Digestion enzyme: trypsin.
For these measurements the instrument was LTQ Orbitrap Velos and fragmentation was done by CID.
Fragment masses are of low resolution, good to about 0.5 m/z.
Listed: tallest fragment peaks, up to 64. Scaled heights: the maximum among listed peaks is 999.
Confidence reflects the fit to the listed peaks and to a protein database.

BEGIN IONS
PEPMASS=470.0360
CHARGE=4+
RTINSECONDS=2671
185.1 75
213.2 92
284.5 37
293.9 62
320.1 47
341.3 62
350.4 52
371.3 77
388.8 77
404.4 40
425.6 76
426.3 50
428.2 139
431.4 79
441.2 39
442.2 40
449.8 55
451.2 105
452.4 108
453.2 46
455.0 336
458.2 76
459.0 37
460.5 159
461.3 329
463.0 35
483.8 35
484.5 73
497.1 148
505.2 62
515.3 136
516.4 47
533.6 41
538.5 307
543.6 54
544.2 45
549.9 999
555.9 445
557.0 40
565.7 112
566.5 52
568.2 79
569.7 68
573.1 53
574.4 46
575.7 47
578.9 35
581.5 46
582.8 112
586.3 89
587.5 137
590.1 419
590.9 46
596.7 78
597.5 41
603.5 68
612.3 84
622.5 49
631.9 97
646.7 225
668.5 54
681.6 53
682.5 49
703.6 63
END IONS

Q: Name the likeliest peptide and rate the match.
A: VILKPAVEGTGIIASGPVR
Conf.: high, 99%
Lower-ranked matches: none

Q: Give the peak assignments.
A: 213.2 -> b2, 371.3 -> y3, 428.2 -> y4, 515.3 -> y5, 516.4 -> y5 M+1, 555.9 -> y17+++, 586.3 -> y6, 590.1 -> b12++, 622.5 -> b6, 646.7 -> b13++

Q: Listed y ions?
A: y3, y4, y5, y6 and y17.